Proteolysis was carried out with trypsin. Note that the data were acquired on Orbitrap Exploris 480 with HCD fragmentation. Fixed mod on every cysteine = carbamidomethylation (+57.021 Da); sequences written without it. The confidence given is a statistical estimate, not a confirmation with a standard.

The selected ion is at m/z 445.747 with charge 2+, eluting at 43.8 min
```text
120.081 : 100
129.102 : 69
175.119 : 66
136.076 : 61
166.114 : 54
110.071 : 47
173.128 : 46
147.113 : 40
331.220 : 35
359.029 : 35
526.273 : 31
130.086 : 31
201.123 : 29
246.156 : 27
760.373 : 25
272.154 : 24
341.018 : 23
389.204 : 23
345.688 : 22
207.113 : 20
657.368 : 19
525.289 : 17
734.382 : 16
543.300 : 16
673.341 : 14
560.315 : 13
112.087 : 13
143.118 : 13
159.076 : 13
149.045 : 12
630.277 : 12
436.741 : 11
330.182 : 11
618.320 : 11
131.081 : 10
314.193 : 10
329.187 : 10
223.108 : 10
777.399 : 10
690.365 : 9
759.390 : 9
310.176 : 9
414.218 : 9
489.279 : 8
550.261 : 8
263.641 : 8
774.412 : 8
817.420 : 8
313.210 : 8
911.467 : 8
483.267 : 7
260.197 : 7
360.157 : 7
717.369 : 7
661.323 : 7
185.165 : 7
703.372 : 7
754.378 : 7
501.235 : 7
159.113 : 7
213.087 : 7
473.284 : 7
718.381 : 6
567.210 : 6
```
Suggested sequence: LSFPDRR
Assignment confidence: 99%
Modified residues: none; Elemental formula: C39H63N13O11; Theoretical neutral mass: 889.4770 Da; Explained intensity: 45%; Bond coverage: 5 of 6; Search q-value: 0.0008; Residues the ladder does not order: P4-D5
Fragment assignments:
```text
120.081 : 100 = F immonium
129.102 : 69 = n/a
175.119 : 66 = y1
136.076 : 61 = n/a
166.114 : 54 = n/a
110.071 : 47 = n/a
173.128 : 46 = a2
147.113 : 40 = n/a
331.220 : 35 = y2
359.029 : 35 = n/a
526.273 : 31 = y4-NH3
130.086 : 31 = n/a
201.123 : 29 = b2
246.156 : 27 = n/a
760.373 : 25 = y6-NH3
272.154 : 24 = y4(2+)
341.018 : 23 = n/a
389.204 : 23 = y6(2+)
345.688 : 22 = y5(2+)
207.113 : 20 = n/a
657.368 : 19 = n/a
525.289 : 17 = y4-H2O
734.382 : 16 = n/a
543.300 : 16 = y4
673.341 : 14 = y5-NH3
560.315 : 13 = n/a
112.087 : 13 = R-NH3 immonium
143.118 : 13 = n/a
159.076 : 13 = n/a
149.045 : 12 = n/a
630.277 : 12 = n/a
436.741 : 11 = p-H2O(2+)
330.182 : 11 = b3-H2O
618.320 : 11 = n/a
131.081 : 10 = n/a
314.193 : 10 = y2-NH3
329.187 : 10 = n/a
223.108 : 10 = n/a
777.399 : 10 = y6
690.365 : 9 = y5
759.390 : 9 = y6-H2O
310.176 : 9 = n/a
414.218 : 9 = n/a
489.279 : 8 = n/a
550.261 : 8 = n/a
263.641 : 8 = y4-NH3(2+)
774.412 : 8 = n/a
817.420 : 8 = n/a
313.210 : 8 = y2-H2O
911.467 : 8 = n/a
483.267 : 7 = n/a
260.197 : 7 = n/a
360.157 : 7 = internal-FPD
717.369 : 7 = n/a
661.323 : 7 = n/a
185.165 : 7 = n/a
703.372 : 7 = n/a
754.378 : 7 = n/a
501.235 : 7 = n/a
159.113 : 7 = n/a
213.087 : 7 = internal-PD
473.284 : 7 = n/a
718.381 : 6 = n/a
567.210 : 6 = n/a
```